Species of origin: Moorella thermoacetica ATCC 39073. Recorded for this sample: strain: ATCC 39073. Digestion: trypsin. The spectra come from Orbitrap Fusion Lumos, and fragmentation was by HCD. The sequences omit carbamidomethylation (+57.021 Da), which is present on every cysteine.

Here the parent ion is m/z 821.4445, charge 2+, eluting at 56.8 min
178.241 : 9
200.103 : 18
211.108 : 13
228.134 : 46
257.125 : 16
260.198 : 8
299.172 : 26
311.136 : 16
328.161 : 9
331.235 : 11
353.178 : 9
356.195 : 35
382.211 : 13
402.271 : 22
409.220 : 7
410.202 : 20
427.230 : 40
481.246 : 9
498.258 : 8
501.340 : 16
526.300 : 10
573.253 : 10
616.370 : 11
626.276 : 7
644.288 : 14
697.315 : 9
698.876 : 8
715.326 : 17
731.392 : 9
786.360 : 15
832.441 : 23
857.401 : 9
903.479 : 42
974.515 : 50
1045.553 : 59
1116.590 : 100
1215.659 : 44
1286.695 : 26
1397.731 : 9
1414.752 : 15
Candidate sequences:
1. VQQAVAAAATDDVAALK, probability 99%
Molecular formula: C70H120N20O25 | Precursor error: +0.7 ppm | Intensity explained: 83% | Observed mass: 1640.874 Da | Residues the ladder does not order: V1-Q2, L16-K17
Labelled peaks:
200.10: QA internal
211.11: b(2)-NH3+
228.13: b(2)+
257.13: QQ internal
260.20: y(2)+
299.17: QAV internal
328.16: QQA internal
331.24: y(3)+
356.20: b(3)+
402.27: y(4)+
409.22: b(4)-H2O+
410.20: b(4)-NH3+
427.23: b(4)+
501.34: y(5)+
526.30: b(5)+
616.37: y(6)+
698.88: y(15)-H2O++
731.39: y(7)+
832.44: y(8)+
903.48: y(9)+
974.52: y(10)+
1045.55: y(11)+
1116.59: y(12)+
1215.66: y(13)+
1286.70: y(14)+
1397.73: y(15)-NH3+
1414.75: y(15)+